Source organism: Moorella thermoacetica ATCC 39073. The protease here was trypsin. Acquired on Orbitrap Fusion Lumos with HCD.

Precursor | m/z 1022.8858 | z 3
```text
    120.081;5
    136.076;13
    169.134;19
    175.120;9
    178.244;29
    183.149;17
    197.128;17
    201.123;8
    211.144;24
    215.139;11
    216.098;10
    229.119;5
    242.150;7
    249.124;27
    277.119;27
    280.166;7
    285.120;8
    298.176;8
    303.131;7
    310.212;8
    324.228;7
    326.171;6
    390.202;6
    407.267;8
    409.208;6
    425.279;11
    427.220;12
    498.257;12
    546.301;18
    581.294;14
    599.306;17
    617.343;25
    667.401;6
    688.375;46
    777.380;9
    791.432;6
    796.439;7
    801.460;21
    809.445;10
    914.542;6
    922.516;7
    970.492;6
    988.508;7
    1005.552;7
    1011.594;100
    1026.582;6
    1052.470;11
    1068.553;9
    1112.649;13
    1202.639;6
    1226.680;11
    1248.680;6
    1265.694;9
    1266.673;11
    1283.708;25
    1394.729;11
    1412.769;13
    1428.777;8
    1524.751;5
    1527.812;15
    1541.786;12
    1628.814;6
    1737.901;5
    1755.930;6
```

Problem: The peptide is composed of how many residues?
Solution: Peptide length = 29 residues.

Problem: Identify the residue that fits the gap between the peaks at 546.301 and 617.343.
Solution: Taking the difference yields 71.042, in agreement with alanine (A), residue mass 71.037.

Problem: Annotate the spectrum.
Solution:
120.081	imm(F)
169.134	int. PV-CO
175.120	y1
183.149	int. LP-CO
197.128	int. PV
201.123	int. VT
211.144	int. LP
215.139	int. IT
249.124	a2
277.119	b2
280.166	int. PVT-H2O
298.176	int. PVT
310.212	int. LPV
324.228	int. PLI
390.202	b3
425.279	int. TPLI
427.220	int. PVTE
498.257	int. PVTEA
546.301	y5
599.306	int. PVTEAT
617.343	y6
667.401	int. PLITLE
688.375	y7
801.460	y8
914.542	y9
970.492	b9-H2O
988.508	b9
1011.594	y10
1112.649	y11
1226.680	y12
1265.694	y13-H2O
1266.673	y13-NH3
1283.708	y13
1412.769	b13
1524.751	y15-NH3
1541.786	y15
1737.901	y17-H2O
1755.930	y17

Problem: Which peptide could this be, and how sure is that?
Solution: EFLPVTEATPLITLEEGNTPLIAAGNLSR 0.99
Probable co-eluting peptide: TNSITPVELQAIWDSLEK (2+), giving b2 216.098, b3 303.131, y6 777.380, y10 1202.639, y13 1527.812